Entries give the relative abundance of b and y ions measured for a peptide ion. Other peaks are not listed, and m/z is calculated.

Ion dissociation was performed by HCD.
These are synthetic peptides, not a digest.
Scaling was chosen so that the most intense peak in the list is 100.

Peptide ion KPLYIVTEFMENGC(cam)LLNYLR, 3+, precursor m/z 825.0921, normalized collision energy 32
175.119 : 41 (y1)
288.203 : 30 (y2)
451.266 : 26 (y3)
565.309 : 92 (y4)
615.386 : 26 (b5)
678.393 : 100 (y5)
714.455 : 33 (b6)
791.477 : 70 (y6)
815.503 : 19 (b7)
944.545 : 56 (b8)
951.508 : 46 (y7)
1008.530 : 51 (y8)
1091.614 : 67 (b9)
1122.572 : 64 (y9)
1222.654 : 27 (b10)
1251.615 : 48 (y10)
1351.697 : 16 (b11)
1382.656 : 16 (y11)

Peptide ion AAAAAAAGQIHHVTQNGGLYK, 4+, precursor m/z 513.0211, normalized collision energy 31
143.081 : 100 (b2)
147.113 : 13 (y1)
214.119 : 59 (b3)
285.156 : 20 (b4)
310.176 : 9 (y2)
326.177 : 5 (y6 2+)
356.193 : 11 (b5)
427.230 : 4 (b6)
480.282 : 3 (y4)
517.939 : 5 (y14 3+)
537.303 : 7 (y5)
541.618 : 11 (y15 3+)
558.793 : 5 (y10 2+)
565.297 : 25 (y16 3+)
585.312 : 2 (b13 2+)
588.976 : 21 (y17 3+)
612.655 : 5 (y18 3+)
627.323 : 12 (y11 2+)
651.346 : 9 (y6)
683.865 : 8 (y12 2+)
747.894 : 3 (y13 2+)
776.405 : 41 (y14 2+)
779.405 : 4 (y7)
811.924 : 52 (y15 2+)
847.442 : 35 (y16 2+)
880.452 : 7 (y8)
882.961 : 24 (y17 2+)
918.479 : 5 (y18 2+)
979.521 : 5 (y9)
1116.580 : 6 (y10)
1253.639 : 2 (y11)

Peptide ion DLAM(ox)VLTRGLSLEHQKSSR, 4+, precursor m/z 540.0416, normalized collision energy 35
175.119 : 7 (y1)
229.118 : 31 (b2)
262.151 : 1 (y2)
300.155 : 8 (b3)
303.172 : 2 (y5 2+)
349.183 : 5 (y3)
371.701 : 18 (y6 2+)
436.223 : 3 (y7 2+)
447.191 : 3 (b4)
458.750 : 1 (b8 2+)
466.592 : 2 (y12 3+)
477.278 : 9 (y4)
492.765 : 2 (y8 2+)
500.274 : 10 (y13 3+)
536.281 : 6 (y9 2+)
537.969 : 22 (y14 3+)
546.259 : 1 (b5)
570.992 : 33 (y15 3+)
592.823 : 1 (y10 2+)
605.337 : 10 (y5)
620.004 : 36 (y16 3+)
621.333 : 4 (y11 2+)
632.672 : 1 (b17 3+)
643.683 : 100 (y17 3+)
681.377 : 1 (y18 3+)
699.384 : 1 (y12 2+)
742.395 : 4 (y6)
749.908 : 2 (y13 2+)
806.450 : 3 (y14 2+)
855.984 : 6 (y15 2+)
871.438 : 1 (y7)

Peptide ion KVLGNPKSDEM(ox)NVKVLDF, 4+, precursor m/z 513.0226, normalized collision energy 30
166.086 : 100 (y1)
228.171 : 7 (b2)
281.113 : 19 (y2)
341.255 : 6 (b3)
394.197 : 1 (y3)
398.276 : 2 (b4)
405.873 : 3 (b11 3+)
443.887 : 1 (b12 3+)
470.267 : 8 (b9 2+)
493.266 : 2 (y4)
512.319 : 5 (b5)
534.788 : 9 (b10 2+)
552.631 : 11 (b15 3+)
590.326 : 4 (b16 3+)
608.306 : 6 (b11 2+)
621.361 : 14 (y5)
628.668 : 17 (b17 3+)
656.808 : 7 (y11 2+)
665.327 : 14 (b12 2+)
714.861 : 19 (b13 2+)
778.909 : 5 (b14 2+)
834.472 : 2 (y7)

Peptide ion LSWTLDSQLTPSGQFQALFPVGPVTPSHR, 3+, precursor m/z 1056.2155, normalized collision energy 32
175.119 : 9 (y1)
201.123 : 4 (b2)
312.178 : 2 (y2)
387.203 : 3 (b3)
397.219 : 2 (y7 2+)
399.210 : 2 (y3)
425.730 : 6 (y8 2+)
475.264 : 1 (y9 2+)
488.250 : 10 (b4)
496.263 : 22 (y4)
523.791 : 19 (y10 2+)
597.310 : 20 (y5)
597.325 : 20 (y11 2+)
601.334 : 2 (b5)
696.379 : 2 (y6)
753.415 : 1 (y14 2+)
793.432 : 18 (y7)
803.393 : 3 (b7)
850.453 : 36 (y8)
919.489 : 2 (y17 2+)
931.452 : 8 (b8)
949.521 : 9 (y9)
1011.531 : 18 (y19 2+)
1044.536 : 6 (b9)
1046.574 : 100 (y10)
1062.055 : 7 (y20 2+)
1118.597 : 3 (y21 2+)
1145.584 : 5 (b10)
1182.627 : 1 (y22 2+)
1193.643 : 27 (y11)
1226.143 : 2 (y23 2+)
1242.636 : 1 (b11)
1283.656 : 2 (y24 2+)
1306.727 : 9 (y12)
1340.198 : 2 (y25 2+)
1377.764 : 8 (y13)
1390.722 : 1 (y26 2+)
1505.822 : 3 (y14)
1514.749 : 1 (b14)
1652.891 : 2 (y15)

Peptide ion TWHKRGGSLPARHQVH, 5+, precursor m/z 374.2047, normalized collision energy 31
156.077 : 100 (y1)
213.100 : 1 (b3 2+)
237.135 : 2 (b5 3+)
255.145 : 9 (y2)
260.635 : 1 (y4 2+)
282.156 : 26 (y7 3+)
288.134 : 9 (b2)
304.160 : 3 (b8 3+)
338.686 : 2 (y5 2+)
374.204 : 24 (y6 2+)
374.205 : 24 (b10 3+)
383.204 : 2 (y3)
412.220 : 2 (b7 2+)
422.730 : 57 (y7 2+)
425.193 : 4 (b3)
438.909 : 1 (y12 3+)
449.918 : 1 (b12 3+)
455.736 : 19 (b8 2+)
481.608 : 4 (y13 3+)
512.278 : 3 (b9 2+)
520.263 : 2 (y4)
527.294 : 3 (y14 3+)
589.320 : 1 (y15 3+)
674.373 : 1 (b12 2+)
676.364 : 1 (y5)
747.401 : 2 (y6)
844.454 : 1 (y7)

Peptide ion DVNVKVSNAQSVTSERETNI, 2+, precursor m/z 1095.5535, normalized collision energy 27
329.146 : 100 (b3)
428.214 : 68 (b4)
556.309 : 10 (b5)
632.336 : 17 (y5)
655.377 : 83 (b6)
742.409 : 18 (b7)
848.411 : 30 (y7)
881.950 : 57 (y16 2+)
922.461 : 12 (b17 2+)
927.489 : 11 (b9)
931.484 : 36 (y17 2+)
949.458 : 39 (y8)
972.985 : 22 (b18 2+)
988.506 : 37 (y18 2+)
1030.006 : 26 (b19 2+)
1038.040 : 38 (y19 2+)
1048.527 : 9 (y9)
1055.548 : 15 (b10)
1135.559 : 23 (y10)
1263.618 : 16 (y11)
1334.655 : 11 (y12)
1448.698 : 12 (y13)
1535.730 : 31 (y14)
1634.798 : 15 (y15)

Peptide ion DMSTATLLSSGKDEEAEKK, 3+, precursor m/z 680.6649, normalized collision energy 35
147.113 : 100 (y1)
247.075 : 63 (b2)
275.208 : 50 (y2)
334.107 : 15 (b3)
404.250 : 10 (y3)
475.287 : 14 (y4)
560.778 : 11 (y10 2+)
604.294 : 32 (y11 2+)
607.239 : 5 (b6)
660.836 : 36 (y12 2+)
717.378 : 26 (y13 2+)
733.373 : 12 (y6)
767.902 : 40 (y14 2+)
803.420 : 45 (y15 2+)
848.400 : 15 (y7)
853.944 : 24 (y16 2+)
897.460 : 68 (y17 2+)
1033.516 : 12 (y9)
1120.548 : 18 (y10)
1207.580 : 30 (y11)
1320.664 : 13 (y12)